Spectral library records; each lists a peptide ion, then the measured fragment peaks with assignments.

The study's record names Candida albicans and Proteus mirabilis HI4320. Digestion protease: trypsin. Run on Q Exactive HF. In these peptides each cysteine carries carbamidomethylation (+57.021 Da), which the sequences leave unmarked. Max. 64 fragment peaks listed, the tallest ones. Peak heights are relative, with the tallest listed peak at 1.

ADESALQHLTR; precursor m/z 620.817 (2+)
m=120.081 h=0.261
m=129.102 h=0.892
m=130.086 h=0.651
m=141.065 h=0.766
m=141.102 h=0.216
m=147.113 h=0.721
m=157.134 h=0.141 "int. AL-CO"
m=158.092 h=0.169 "y1-NH3"
m=159.076 h=0.672 "a2"
m=169.097 h=0.350
m=169.134 h=0.204
m=175.119 h=1.000 "y1"
m=181.060 h=0.110
m=185.128 h=0.149 "int. AL"
m=187.071 h=0.942 "b2"
m=197.128 h=0.156
m=199.071 h=0.218 "int. ES-H2O"
m=200.103 h=0.109
m=200.140 h=0.138
m=201.122 h=0.132
m=217.081 h=0.221 "int. ES"
m=218.150 h=0.301
m=221.102 h=0.109
m=229.118 h=0.278
m=231.124 h=0.135
m=242.148 h=0.109 "int. LQ"
m=245.076 h=0.346 "int. DE"
m=249.097 h=0.146
m=251.150 h=0.287 "int. HL"
m=276.167 h=0.546 "y2"
m=294.180 h=0.174
m=298.101 h=0.113 "b3-H2O"
m=313.187 h=0.124 "int. ALQ"
m=314.097 h=0.210
m=316.115 h=0.264 "b3"
m=331.235 h=0.120
m=379.208 h=0.113 "int. LQH"
m=385.135 h=0.248 "b4-H2O"
m=389.250 h=0.402 "y3"
m=403.147 h=0.143 "b4"
m=471.262 h=0.162
m=506.272 h=0.326
m=509.277 h=0.174 "y4-NH3"
m=526.308 h=0.953 "y4"
m=537.280 h=0.114
m=557.315 h=0.118
m=599.323 h=0.432
m=632.340 h=0.121
m=637.342 h=0.211 "y5-NH3"
m=654.366 h=0.912 "y5"
m=708.402 h=0.159
m=712.412 h=0.395
m=750.424 h=0.111 "y6-NH3"
m=755.446 h=0.161
m=767.449 h=0.842 "y6"
m=783.444 h=0.568
m=838.488 h=0.575 "y7"
m=883.511 h=0.193
m=911.509 h=0.623
m=925.518 h=0.617 "y8"
m=996.583 h=0.302
m=1024.593 h=0.145
m=1054.557 h=0.183 "y9"
m=1067.630 h=0.167
Match confidence: secure, 99%

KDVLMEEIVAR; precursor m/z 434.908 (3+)
m=120.081 h=0.578
m=127.920 h=0.130
m=129.102 h=0.280
m=130.085 h=0.164
m=136.076 h=0.292
m=141.102 h=0.140
m=158.092 h=0.133 "y1-NH3"
m=169.134 h=0.166
m=175.119 h=1.000 "y1"
m=199.180 h=0.188
m=201.123 h=0.133
m=215.139 h=0.174
m=229.128 h=0.213 "y2-NH3"
m=244.130 h=0.231 "b2"
m=246.156 h=0.224 "y2"
m=302.973 h=0.147
m=345.223 h=0.443 "y3"
m=415.962 h=0.131
m=420.849 h=0.170
m=428.286 h=0.179 "a4"
m=456.285 h=0.174 "b4"
m=458.309 h=0.456 "y4"
m=587.343 h=0.310
m=658.726 h=0.145
Match confidence: secure, 99%

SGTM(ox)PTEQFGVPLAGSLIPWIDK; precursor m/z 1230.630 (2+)
m=120.081 h=0.028 "immonium F"
m=125.071 h=0.023
m=129.103 h=0.035 "y1-H2O"
m=130.087 h=0.030 "y1-NH3"
m=136.076 h=0.026
m=147.112 h=0.062 "y1"
m=167.081 h=0.026
m=171.113 h=0.028 "int. PT-CO"
m=181.098 h=0.037 "int. PT-H2O"
m=183.149 h=0.048 "int. PL-CO"
m=199.108 h=0.046 "int. PT"
m=211.144 h=0.059 "int. PL"
m=228.098 h=0.140 "b3-H2O"
m=231.079 h=0.027 "int. TM(ox)-H2O"
m=246.112 h=0.058 "b3"
m=249.091 h=0.025 "int. TM(ox)"
m=256.145 h=0.100 "int. PW-CO"
m=262.141 h=0.101 "y2"
m=282.181 h=0.048 "int. PLA"
m=283.141 h=0.030
m=284.140 h=0.357 "int. PW"
m=302.793 h=0.023
m=310.141 h=0.060 "int. PTE-H2O"
m=328.152 h=0.072 "int. PTE"
m=329.183 h=0.027 "int. LAGS"
m=339.204 h=0.059 "int. PLAG"
m=345.177 h=0.040
m=375.135 h=0.115 "b4-H2O"
m=375.223 h=0.211 "y3"
m=393.143 h=0.073 "b4"
m=397.223 h=0.159 "int. IPW"
m=398.232 h=0.034
m=408.224 h=0.038
m=415.197 h=0.031 "int. WID"
m=426.236 h=0.040 "int. PLAGS"
m=438.199 h=0.023
m=442.267 h=0.036
m=456.209 h=0.148 "int. PTEQ"
m=511.325 h=0.050
m=512.251 h=0.130 "int. PWID"
m=521.309 h=0.113
m=530.264 h=0.025
m=539.321 h=0.135 "int. PLAGSL"
m=561.304 h=0.067 "y4"
m=573.237 h=0.030 "b6-H2O"
m=603.274 h=0.049 "int. PTEQF"
m=624.408 h=0.031
m=634.395 h=0.030
m=638.280 h=0.024
m=640.348 h=0.062 "y5-H2O"
m=642.286 h=0.030
m=652.404 h=0.127
m=658.356 h=1.000 "y5"
m=660.295 h=0.037 "int. PTEQFG"
m=702.278 h=0.036 "b7-H2O"
m=731.373 h=0.044
m=759.361 h=0.055
m=771.443 h=0.064 "y6"
m=931.420 h=0.026 "b9-CH4SO"
m=1028.572 h=0.038 "y9"
m=1069.487 h=0.022
m=1309.752 h=0.135 "y12"
m=1465.831 h=0.026 "y14"
m=1466.835 h=0.031 "y14 M+1"
Match confidence: secure, 99%

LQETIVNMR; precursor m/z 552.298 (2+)
m=120.081 h=0.958
m=129.066 h=0.216
m=129.103 h=0.589
m=130.087 h=0.260
m=131.118 h=0.777
m=136.076 h=0.289
m=140.071 h=0.119
m=147.113 h=0.370
m=157.061 h=0.158
m=157.134 h=0.185
m=158.093 h=0.194 "y1-NH3"
m=169.134 h=0.123
m=173.129 h=0.475
m=175.119 h=0.968 "y1"
m=185.165 h=0.114
m=187.145 h=0.138
m=195.077 h=0.190
m=197.129 h=0.258
m=199.108 h=0.127
m=200.139 h=0.113
m=201.123 h=0.281
m=204.135 h=0.234
m=208.096 h=0.248
m=212.103 h=0.183
m=213.088 h=0.120
m=214.119 h=0.120
m=215.139 h=0.255
m=218.150 h=0.168
m=219.113 h=0.206
m=225.123 h=0.296 "b2-NH3"
m=233.165 h=0.300
m=240.098 h=0.143
m=241.083 h=0.156
m=242.150 h=0.442 "b2"
m=247.108 h=0.142
m=254.151 h=0.112
m=261.156 h=0.144
m=283.110 h=0.199
m=289.132 h=0.159 "y2-NH3"
m=306.161 h=0.312 "y2"
m=319.161 h=0.194
m=326.173 h=0.278
m=348.188 h=0.179
m=383.194 h=0.106
m=403.174 h=0.199 "y3-NH3"
m=420.202 h=0.242 "y3"
m=440.215 h=0.122
m=459.229 h=0.119
m=503.295 h=0.173
m=519.270 h=0.598 "y4"
m=549.272 h=0.107
m=599.354 h=0.354
m=618.321 h=0.241
m=623.315 h=0.182
m=632.354 h=0.346 "y5"
m=637.295 h=0.111
m=648.337 h=0.112
m=733.402 h=0.580 "y6"
m=747.363 h=0.218
m=793.416 h=0.109
m=804.426 h=0.124
m=844.424 h=0.343 "y7-H2O"
m=862.446 h=1.000 "y7"
m=973.473 h=0.178 "y8-NH3"
Match confidence: secure, 99%

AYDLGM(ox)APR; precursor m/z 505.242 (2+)
m=120.081 h=0.182
m=129.102 h=0.287
m=130.065 h=0.035
m=130.087 h=0.196
m=136.076 h=1.000 "immonium Y"
m=147.113 h=0.234
m=157.097 h=0.068
m=157.134 h=0.042
m=158.092 h=0.058 "y1-NH3"
m=159.091 h=0.171
m=164.827 h=0.038
m=175.119 h=0.178 "y1"
m=182.299 h=0.042
m=185.163 h=0.039
m=187.144 h=0.202
m=197.128 h=0.077
m=201.123 h=0.111
m=207.112 h=0.242 "a2"
m=214.773 h=0.042
m=215.139 h=0.091
m=218.661 h=0.036
m=218.684 h=0.050
m=233.131 h=0.039
m=235.083 h=0.055
m=235.108 h=0.056 "b2"
m=243.134 h=0.074
m=244.166 h=0.062
m=258.144 h=0.044
m=260.196 h=0.058
m=267.030 h=0.064
m=272.175 h=0.045 "y2"
m=280.139 h=0.037
m=284.055 h=0.048
m=346.148 h=0.119
m=350.132 h=0.052 "b3"
m=374.143 h=0.042
m=456.244 h=0.047
m=475.192 h=0.050
m=483.268 h=0.120 "y5-CH4SO"
m=547.262 h=0.097 "y5"
m=596.349 h=0.093 "y6-CH4SO"
m=660.345 h=0.051 "y6"
m=711.375 h=0.161 "y7-CH4SO"
m=766.388 h=0.046
m=820.245 h=0.045
m=895.449 h=0.051
m=939.835 h=0.038
Match confidence: secure, 99%